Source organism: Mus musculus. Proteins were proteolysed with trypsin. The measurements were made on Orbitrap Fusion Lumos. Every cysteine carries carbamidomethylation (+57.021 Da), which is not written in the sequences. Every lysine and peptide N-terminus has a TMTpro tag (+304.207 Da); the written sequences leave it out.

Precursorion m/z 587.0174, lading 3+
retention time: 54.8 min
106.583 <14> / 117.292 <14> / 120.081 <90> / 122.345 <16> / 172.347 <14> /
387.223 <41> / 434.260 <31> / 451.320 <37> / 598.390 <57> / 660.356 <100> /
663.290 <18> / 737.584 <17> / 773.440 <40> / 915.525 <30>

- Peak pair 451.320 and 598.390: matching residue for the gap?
  It works out to 147.070, which fits phenylalanine (F) (residue mass 147.068).

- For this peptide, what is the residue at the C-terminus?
  Lysine, symbol K.

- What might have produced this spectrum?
  EPELAAFVFK
ID confidence: 0.99

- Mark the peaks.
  {"451.32": "y1+", "598.39": "y2+", "434.26": "b1+", "660.36": "b3+", "773.44": "b4+", "915.53": "b6+", "120.08": "imm F"}

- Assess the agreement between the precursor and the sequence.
  By calculation the m/z is 587.0144, which means an error of +5.1 ppm.

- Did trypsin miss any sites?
  No missed cleavages.

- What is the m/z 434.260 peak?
  The identity of the m/z 434.260 peak is b1+: the first residue (E), charge 1+.

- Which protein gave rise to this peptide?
  Rho guanine nucleotide exchange factor TIAM1 (Tiam1, Q60610), residues 1288 to 1297.